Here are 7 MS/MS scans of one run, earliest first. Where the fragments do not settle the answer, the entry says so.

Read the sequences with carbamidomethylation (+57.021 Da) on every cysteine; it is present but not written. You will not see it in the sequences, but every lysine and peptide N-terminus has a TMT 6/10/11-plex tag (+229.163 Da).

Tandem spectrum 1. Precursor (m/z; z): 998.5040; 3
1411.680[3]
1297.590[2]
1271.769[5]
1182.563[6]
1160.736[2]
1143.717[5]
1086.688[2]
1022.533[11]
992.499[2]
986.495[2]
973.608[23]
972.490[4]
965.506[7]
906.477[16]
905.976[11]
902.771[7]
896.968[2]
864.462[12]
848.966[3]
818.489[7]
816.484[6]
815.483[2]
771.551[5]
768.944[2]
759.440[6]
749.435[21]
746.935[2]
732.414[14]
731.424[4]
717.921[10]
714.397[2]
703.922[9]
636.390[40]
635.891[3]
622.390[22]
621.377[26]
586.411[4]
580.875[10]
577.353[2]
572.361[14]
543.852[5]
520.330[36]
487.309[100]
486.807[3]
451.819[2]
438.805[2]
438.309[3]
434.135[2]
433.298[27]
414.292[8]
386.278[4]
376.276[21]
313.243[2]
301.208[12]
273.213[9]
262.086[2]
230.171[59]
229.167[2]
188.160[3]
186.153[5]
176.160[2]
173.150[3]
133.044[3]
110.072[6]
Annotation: 376.276 (y1) | 433.298 (y2) | 520.330 (y3) | 621.377 (y4) | 749.435 (y5) | 864.462 (y6) | 965.506 (y7) | 1022.533 (y8) | 1182.563 (y9) | 1297.590 (y10) | 301.208 (b1) | 414.292 (b2) | 771.551 (b3) | 386.278 (b3++) | 973.608 (b5) | 487.309 (b5++) | 1086.688 (b6) | 543.852 (b6++) | 1143.717 (b7) | 572.361 (b7++) | 1271.769 (b8) | 636.390 (b8++) | 717.921 (b9++) | 905.976 (b12++) | 731.424 (y5-H2O) | 732.414 (y5-NH3) | 759.440 (b10-H2O++) | 896.968 (b12-H2O++) | 273.213 (a1) | 992.499 (precursor-NH3+++) | 262.086 (int. TC) | 434.135 (int. DCGT) | 133.044 (imm C(cam)) | 230.171 (cleaved tag) | 906.477 (b12++ iso1)
Candidate: ALKSDIGQYTCDCGTDQTSGK with an M+1 precursor
Conf.: 0.99
Not ruled out: -
Mods: only the fixed ones | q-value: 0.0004 | Measured neutral mass: 2992.490 Da (M+1 peak) | Order taken from the database: S4-D5, T10-C11

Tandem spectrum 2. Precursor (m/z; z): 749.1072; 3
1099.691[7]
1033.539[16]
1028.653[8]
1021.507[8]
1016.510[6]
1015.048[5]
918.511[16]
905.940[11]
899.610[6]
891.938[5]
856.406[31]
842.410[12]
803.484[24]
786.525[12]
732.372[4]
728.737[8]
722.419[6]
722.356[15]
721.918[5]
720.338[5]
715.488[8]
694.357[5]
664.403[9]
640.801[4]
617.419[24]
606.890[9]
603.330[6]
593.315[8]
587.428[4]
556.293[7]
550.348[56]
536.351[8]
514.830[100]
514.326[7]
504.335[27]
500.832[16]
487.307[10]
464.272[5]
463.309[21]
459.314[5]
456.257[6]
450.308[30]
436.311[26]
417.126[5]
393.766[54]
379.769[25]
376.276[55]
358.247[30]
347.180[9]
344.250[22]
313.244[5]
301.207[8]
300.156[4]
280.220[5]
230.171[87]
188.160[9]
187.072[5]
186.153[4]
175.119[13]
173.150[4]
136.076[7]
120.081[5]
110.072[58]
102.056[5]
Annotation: 376.276 (y1) | 504.335 (y2) | 617.419 (y3) | 803.484 (y5) | 918.511 (y6) | 1033.539 (y7) | 587.428 (b1) | 715.488 (b3) | 358.247 (b3++) | 786.525 (b4) | 393.766 (b4++) | 899.610 (b5) | 450.308 (b5++) | 1028.653 (b6) | 514.830 (b6++) | 1099.691 (b7) | 550.348 (b7++) | 606.890 (b8++) | 664.403 (b9++) | 721.918 (b10++) | 487.307 (y2-NH3) | 1016.510 (y7-NH3) | 187.072 (int. GE) | 300.156 (int. ALN[+0.9840]) | 417.126 (int. N[+0.9840]DGE) | 102.056 (imm E) | 230.171 (cleaved tag) | 722.419 (b10++ iso1)
Candidate: KGAAIEALN[+0.9840]DGELQK
Conf.: 0.99
Not ruled out: -
Mods: deamidation on N9 | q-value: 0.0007 | Measured neutral mass: 2244.300 Da | Order taken from the database: G2-A3, G11-E12

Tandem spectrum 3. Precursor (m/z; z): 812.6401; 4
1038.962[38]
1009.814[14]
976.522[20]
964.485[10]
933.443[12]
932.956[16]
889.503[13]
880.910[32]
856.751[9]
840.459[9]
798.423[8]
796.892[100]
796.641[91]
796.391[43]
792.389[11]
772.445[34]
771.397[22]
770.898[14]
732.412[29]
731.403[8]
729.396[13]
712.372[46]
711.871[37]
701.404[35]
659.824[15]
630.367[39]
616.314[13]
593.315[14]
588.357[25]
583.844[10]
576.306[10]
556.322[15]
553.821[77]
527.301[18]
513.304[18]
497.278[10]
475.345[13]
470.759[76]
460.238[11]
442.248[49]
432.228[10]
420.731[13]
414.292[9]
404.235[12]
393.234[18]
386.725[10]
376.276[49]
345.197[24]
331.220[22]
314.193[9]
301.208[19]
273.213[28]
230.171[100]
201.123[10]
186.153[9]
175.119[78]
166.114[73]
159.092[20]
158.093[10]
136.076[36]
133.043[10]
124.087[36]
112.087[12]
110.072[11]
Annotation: 175.119 (y1) | 331.220 (y2) | 166.114 (y2++) | 497.278 (y8++) | 553.821 (y9++) | 711.871 (y13++) | 932.956 (y17++) | 345.197 (b1) | 432.228 (b2) | 158.093 (y1-NH3) | 314.193 (y2-NH3) | 442.248 (y3-H2O) | 556.322 (y4-NH3) | 976.522 (y8-NH3) | 616.314 (b4-CH4SO) | 729.396 (b5-CH4SO) | 404.235 (a2) | 796.391 (precursor-CH4SO++++) | 112.087 (imm R-NH3) | 133.043 (imm C(cam)) | 136.076 (imm Y) | 159.092 (imm W) | 230.171 (cleaved tag) | 712.372 (y13++ iso1) | 796.641 (precursor-CH4SO++++ iso1) | 796.892 (precursor-CH4SO++++ iso2)
Candidate: DSM[+15.9949]TLCWSRPETDGGSDISGYIIERR with an M+1 precursor
Conf.: 0.85
Not ruled out: DSMTLCW[+15.9949]SRPETDGGSDISGYIIERR with an M+1 precursor, 0.05
Localization is not certain.
Mods: oxidation on M3 | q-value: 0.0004 | Measured neutral mass: 3246.531 Da (M+1 peak) | Order taken from the database: M3-R9, P10-D13, G14-D17, S19-E24

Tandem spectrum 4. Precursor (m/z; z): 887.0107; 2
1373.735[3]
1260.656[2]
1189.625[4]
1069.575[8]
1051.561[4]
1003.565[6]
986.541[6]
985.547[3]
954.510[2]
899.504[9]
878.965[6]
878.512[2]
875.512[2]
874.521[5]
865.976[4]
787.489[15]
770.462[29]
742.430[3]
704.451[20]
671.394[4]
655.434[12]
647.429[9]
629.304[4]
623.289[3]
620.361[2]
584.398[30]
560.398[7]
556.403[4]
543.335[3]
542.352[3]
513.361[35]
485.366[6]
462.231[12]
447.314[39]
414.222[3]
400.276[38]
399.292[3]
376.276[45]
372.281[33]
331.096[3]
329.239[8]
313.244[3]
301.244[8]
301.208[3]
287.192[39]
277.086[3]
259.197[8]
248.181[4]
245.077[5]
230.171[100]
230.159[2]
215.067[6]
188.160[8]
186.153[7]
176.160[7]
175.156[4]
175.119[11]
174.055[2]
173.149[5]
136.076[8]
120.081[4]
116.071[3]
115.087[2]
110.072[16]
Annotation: 376.276 (y1) | 447.314 (y2) | 560.398 (y3) | 647.429 (y4) | 704.451 (y5) | 787.489 (y6) | 874.521 (y7) | 1003.565 (y8) | 1189.625 (y10) | 1260.656 (y11) | 287.192 (b1) | 400.276 (b2) | 513.361 (b3) | 584.398 (b4) | 655.434 (b5) | 770.462 (b6) | 899.504 (b7) | 986.541 (b8) | 1069.575 (b9) | 985.547 (y8-H2O) | 1051.561 (b9-H2O) | 259.197 (a1) | 372.281 (a2) | 485.366 (a3) | 556.403 (a4) | 245.077 (int. DE) | 230.171 (cleaved tag)
Candidate: GILAADEST[-18.0106]GSIAK
Conf.: 0.90
Not ruled out: -
Mods: dehydration on T9 | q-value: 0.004 | Measured neutral mass: 1772.007 Da | Order taken from the database: none

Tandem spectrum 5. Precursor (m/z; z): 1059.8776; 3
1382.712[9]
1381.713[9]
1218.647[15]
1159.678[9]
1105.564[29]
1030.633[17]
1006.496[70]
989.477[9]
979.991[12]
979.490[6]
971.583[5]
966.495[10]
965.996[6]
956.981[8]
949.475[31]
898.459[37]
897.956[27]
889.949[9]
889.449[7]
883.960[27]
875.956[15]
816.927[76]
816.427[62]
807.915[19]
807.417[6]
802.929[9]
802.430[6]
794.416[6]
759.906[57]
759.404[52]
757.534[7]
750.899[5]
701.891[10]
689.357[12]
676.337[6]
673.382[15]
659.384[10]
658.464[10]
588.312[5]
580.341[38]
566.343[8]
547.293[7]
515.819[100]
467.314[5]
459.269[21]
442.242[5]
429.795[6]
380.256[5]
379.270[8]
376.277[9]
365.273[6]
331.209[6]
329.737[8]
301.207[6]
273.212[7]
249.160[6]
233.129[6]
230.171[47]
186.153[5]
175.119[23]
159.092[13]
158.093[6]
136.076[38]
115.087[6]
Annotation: 175.119 (y1) | 331.209 (y3) | 459.269 (y4) | 588.312 (y5) | 689.357 (y6) | 949.475 (y8) | 1006.496 (y9) | 1105.564 (y10) | 1218.647 (y11) | 1381.713 (y12) | 301.207 (b1) | 658.464 (b2) | 329.737 (b2++) | 757.534 (b3) | 379.270 (b3++) | 429.795 (b4++) | 1030.633 (b6) | 515.819 (b6++) | 1159.678 (b7) | 580.341 (b7++) | 673.382 (b8++) | 701.891 (b9++) | 759.404 (b10++) | 816.427 (b11++) | 897.956 (b12++) | 979.490 (b13++) | 158.093 (y1-NH3) | 442.242 (y4-NH3) | 989.477 (y9-NH3) | 807.417 (b11-H2O++) | 807.915 (b11-NH3++) | 889.449 (b12-NH3++) | 273.212 (a1) | 136.076 (imm Y) | 159.092 (imm W) | 230.171 (cleaved tag) | 759.906 (b10++ iso1) | 816.927 (b11++ iso1) | 889.949 (b12-NH3++ iso1) | 898.459 (b12++ iso1) | 979.991 (b13++ iso1) | 1382.712 (y12 iso1)
Candidate: AKVTGDEWGDNYYLVGPYTEQGVR with an M+2 precursor
Conf.: 0.99
Not ruled out: -
Mods: only the fixed ones | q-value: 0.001 | Measured neutral mass: 3176.611 Da (M+2 peak) | Order taken from the database: G5-D6, P17-Y18, G22-V23

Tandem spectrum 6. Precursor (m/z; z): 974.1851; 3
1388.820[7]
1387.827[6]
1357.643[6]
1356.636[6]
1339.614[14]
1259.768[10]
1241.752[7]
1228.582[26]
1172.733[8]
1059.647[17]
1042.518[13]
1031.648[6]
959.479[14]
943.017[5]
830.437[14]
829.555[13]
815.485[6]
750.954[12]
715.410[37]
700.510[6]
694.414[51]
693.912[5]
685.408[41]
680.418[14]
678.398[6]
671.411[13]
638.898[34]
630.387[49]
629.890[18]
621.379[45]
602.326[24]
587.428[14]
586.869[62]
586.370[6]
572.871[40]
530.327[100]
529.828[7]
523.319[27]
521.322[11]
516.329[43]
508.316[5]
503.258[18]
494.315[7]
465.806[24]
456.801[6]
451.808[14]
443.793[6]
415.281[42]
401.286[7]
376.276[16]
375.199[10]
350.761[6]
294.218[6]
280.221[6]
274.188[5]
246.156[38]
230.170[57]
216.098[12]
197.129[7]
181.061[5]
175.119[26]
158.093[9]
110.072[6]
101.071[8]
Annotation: no assignments
Candidate: not identified
Measured neutral mass: 2919.533 Da

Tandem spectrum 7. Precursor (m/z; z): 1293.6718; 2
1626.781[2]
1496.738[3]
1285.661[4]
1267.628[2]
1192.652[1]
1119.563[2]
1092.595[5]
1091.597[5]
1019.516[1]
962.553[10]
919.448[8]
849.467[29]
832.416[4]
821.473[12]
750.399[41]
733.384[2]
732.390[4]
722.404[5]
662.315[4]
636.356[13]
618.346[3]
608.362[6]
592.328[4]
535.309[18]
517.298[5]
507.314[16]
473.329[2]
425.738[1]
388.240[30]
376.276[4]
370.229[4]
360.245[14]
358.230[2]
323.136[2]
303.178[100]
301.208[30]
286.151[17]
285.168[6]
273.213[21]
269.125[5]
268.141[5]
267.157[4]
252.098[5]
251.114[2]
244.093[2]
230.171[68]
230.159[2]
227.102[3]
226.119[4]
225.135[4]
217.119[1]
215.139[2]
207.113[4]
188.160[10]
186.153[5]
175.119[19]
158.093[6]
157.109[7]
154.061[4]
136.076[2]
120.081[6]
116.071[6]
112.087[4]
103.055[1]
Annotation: 175.119 (y1) | 303.178 (y2) | 662.315 (y5) | 832.416 (y7) | 919.448 (y8) | 1119.563 (y10) | 301.208 (b1) | 388.240 (b2) | 535.309 (b3) | 636.356 (b4) | 750.399 (b5) | 849.467 (b6) | 962.553 (b7) | 1091.597 (b8) | 1192.652 (b9) | 157.109 (y1-H2O) | 158.093 (y1-NH3) | 285.168 (y2-H2O) | 286.151 (y2-NH3) | 370.229 (b2-H2O) | 517.298 (b3-H2O) | 618.346 (b4-H2O) | 732.390 (b5-H2O) | 273.213 (a1) | 360.245 (a2) | 507.314 (a3) | 608.362 (a4) | 722.404 (a5) | 821.473 (a6) | 215.139 (int. LT) | 244.093 (int. DQ) | 112.087 (imm R-NH3) | 120.081 (imm F) | 230.171 (cleaved tag) | 1092.595 (b8 iso1)
Candidate: ASFTNVIETQFTVSGLTE[+14.0157]DQR
Conf.: 0.70
Not ruled out: ASFTNVIETQFTVSGLTED[+14.0157]QR, 0.15
Localization is not certain.
Measured neutral mass: 2585.329 Da

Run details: The sample under study is from Mus musculus. Sample conditions: strain: C57BL/6 background; material: tibialis anterior muscle; health: mixed: healthy and Duchenne muscular dystrophy models; multiplexed genotypes: wild type, mdx, mdx52 (3 mice each); fraction: IEF fraction 37. Proteolysis: trypsin. The measurements used Q Exactive as the mass spectrometer and HCD for fragmentation.